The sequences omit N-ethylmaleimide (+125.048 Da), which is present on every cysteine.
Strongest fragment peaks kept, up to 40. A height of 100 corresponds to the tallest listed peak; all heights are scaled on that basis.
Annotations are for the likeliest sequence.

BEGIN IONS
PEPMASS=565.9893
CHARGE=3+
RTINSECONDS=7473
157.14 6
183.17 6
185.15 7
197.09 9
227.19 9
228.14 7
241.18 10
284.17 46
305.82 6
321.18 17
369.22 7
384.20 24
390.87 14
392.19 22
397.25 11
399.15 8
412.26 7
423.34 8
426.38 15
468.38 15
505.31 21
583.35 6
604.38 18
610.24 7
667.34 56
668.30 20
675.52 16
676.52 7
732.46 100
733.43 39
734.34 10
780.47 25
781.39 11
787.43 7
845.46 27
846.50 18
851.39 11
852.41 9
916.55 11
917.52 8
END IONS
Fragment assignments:
y3 +SSK 321.18
y4 +A 392.19
y5 +I 505.31
y6 +V 604.38
y7 +A 675.52
y8 +G 732.46
y9 +L 845.46
y9 2+ 423.34
y10 +A 916.55
b3 +[Acetyl]-ILD 384.20
b5 +PE 610.24
b6 +G 667.34
b7 +L 780.47
b7 2+ 390.87
b8 +A 851.39
b8 2+ 426.38
a2 241.18
b6 13C 668.30
y7 13C 676.52
y8 13C 733.43
b7 13C 781.39
y9 13C 846.50
y10 13C 917.52
Peptide matches:
1) [Acetyl]-ILDPEGLALGAVIASSK	85%
2) something unlisted	15%
Calculated mass: 1694.9455 Da; Precursor error: +0.4 ppm; Cleavages seen: 11 of 16; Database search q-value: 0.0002

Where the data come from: Organisms in this study: Homo sapiens and Mus musculus. The sample: extract: in-gel tryptic digest. The proteins were cleaved with trypsin. Instrument: Orbitrap Fusion Lumos (fragmentation by HCD). Fragment tolerance: 0.5 m/z.